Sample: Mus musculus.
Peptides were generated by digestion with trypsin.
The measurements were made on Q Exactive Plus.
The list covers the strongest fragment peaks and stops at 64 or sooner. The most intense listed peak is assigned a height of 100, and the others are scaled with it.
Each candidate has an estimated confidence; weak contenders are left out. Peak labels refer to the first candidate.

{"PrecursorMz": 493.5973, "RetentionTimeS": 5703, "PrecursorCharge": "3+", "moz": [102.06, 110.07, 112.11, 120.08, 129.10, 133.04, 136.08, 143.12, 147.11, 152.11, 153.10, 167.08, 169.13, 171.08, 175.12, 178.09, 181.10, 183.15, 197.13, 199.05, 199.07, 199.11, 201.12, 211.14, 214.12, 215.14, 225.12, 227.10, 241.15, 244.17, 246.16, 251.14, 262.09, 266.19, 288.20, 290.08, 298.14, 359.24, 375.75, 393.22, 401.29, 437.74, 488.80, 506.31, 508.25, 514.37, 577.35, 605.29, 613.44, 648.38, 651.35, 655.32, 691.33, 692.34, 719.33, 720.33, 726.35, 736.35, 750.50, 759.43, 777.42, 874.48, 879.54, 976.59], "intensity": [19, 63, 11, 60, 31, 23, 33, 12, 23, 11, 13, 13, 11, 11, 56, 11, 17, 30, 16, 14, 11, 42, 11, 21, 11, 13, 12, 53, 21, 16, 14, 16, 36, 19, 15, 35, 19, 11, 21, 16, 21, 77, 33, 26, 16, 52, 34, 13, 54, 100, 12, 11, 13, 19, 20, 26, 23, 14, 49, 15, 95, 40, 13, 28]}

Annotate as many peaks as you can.
175.12: y1, 288.20: y2, 401.29: y3, 514.37: y4, 613.44: y5, 750.50: y6, 375.75: y6++, 879.54: y7, 976.59: y8, 488.80: y8++, 290.08: b2, 133.04: a1, 262.09: a2, 102.06: E immonium, 110.07: H immonium

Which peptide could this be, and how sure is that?
C(cam)EVNPEHVILLR
Chance of being right: 99%
Runners-up: nothing close
Likely also present: LPEAAFLAR (2+, m/z 494.28): 211.14: b2, 246.16: y2, 359.24: y3, 506.31: y4, 577.35: y5, 648.38: y6, 777.42: y7, 874.48: y8